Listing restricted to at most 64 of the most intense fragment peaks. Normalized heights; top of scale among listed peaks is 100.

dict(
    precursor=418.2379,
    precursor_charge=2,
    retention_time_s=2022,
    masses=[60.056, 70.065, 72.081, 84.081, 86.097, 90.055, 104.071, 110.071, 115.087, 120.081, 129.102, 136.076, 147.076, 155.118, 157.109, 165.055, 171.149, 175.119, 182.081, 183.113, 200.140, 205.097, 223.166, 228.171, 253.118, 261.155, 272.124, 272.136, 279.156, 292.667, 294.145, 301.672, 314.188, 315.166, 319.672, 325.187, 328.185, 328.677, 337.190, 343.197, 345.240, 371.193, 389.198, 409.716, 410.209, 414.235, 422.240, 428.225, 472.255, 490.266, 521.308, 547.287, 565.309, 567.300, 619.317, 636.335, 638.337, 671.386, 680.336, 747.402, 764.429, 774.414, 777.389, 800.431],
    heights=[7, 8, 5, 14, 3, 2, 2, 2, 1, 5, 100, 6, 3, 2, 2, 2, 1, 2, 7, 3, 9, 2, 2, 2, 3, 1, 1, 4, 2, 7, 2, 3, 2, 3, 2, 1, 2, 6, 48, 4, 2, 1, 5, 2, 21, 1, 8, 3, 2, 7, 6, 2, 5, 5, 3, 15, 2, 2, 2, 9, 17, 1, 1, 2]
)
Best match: AKDVKFGA
Confidence in the match: almost certain
PTMs: none
Theoretical neutral mass: 834.4600 Da
Mass error: +1.5 ppm
Explained intensity: 29%
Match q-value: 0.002
Protein match: 60 kDa heat shock protein, mitochondrial (HSPD1, P10809)
Protein's organism: Homo sapiens
Precursor neutral mass: 834.461 Da
Stretches of unproven order: none
Assigned peaks: 72.08 is Imm-V, 84.08 is Imm-K-NH3, 90.06 is y1, 120.08 is Imm-F, 147.08 is y2, 183.11 is b2-NH3, 200.14 is b2, 261.16 is y5²⁺, 294.15 is y3, 315.17 is b3, 343.20 is int(KDV), 414.24 is b4, 422.24 is y4, 490.27 is int(DVKF), 521.31 is y5, 636.34 is y6, 671.39 is b6-H2O, 747.40 is y7-NH3, 764.43 is y7

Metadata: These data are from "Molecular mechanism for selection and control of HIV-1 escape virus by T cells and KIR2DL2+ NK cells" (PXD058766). Species in the dataset: Homo sapiens and Human immunodeficiency virus 1. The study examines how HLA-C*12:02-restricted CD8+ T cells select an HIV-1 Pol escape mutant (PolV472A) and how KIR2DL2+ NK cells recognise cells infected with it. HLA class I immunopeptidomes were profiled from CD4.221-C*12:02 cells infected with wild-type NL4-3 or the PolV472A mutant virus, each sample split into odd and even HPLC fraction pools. Conditions of this sample: strain: CD4.221-C*12:02; material: B lymphoblastoid cells; treatment: HIV-1 NL4-3 PolV472A infection; genotype: virus Pol V472A mutant; time: 3 days post infection; extract: HLA class I peptides (W6/32 immunoprecipitation); fraction: even fraction pool. These peptides were analyzed without prior protease digestion. The spectra were recorded on Q Exactive HF.